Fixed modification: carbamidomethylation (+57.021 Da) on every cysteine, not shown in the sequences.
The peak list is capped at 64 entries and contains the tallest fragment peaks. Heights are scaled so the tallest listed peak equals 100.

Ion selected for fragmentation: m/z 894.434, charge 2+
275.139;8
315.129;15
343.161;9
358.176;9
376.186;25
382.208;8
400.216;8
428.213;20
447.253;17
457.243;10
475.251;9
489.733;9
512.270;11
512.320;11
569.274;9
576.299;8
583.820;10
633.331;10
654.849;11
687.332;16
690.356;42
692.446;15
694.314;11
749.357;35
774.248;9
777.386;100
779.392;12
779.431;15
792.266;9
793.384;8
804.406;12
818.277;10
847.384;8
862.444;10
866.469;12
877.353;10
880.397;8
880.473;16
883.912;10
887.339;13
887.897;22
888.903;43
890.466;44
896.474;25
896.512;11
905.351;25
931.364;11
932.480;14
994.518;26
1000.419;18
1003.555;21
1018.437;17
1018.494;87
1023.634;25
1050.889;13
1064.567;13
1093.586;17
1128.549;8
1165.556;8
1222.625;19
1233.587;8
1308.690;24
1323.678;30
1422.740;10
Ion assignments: y6 694.314; y7 793.384; y9 1018.494; y10 1165.556
Potential peptides: {"ITSSFSFPQVLDM[Oxidation]GSR": "90%"}
Mods: oxidation on M13 | Elemental formula: C78H122N20O26S | Calculated mass: 1786.8560 Da | Explained intensity: 10% | Bonds covered: 4 of 15 | Residues the ladder does not order: I1-S6, P8-Q9, L11-R16

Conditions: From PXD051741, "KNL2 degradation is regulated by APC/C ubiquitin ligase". The sample comes from Arabidopsis thaliana. Experimental condition: extract: IgG bead affinity purification, in-gel tryptic digest. Cleaved with trypsin. MS/MS acquired on maXis.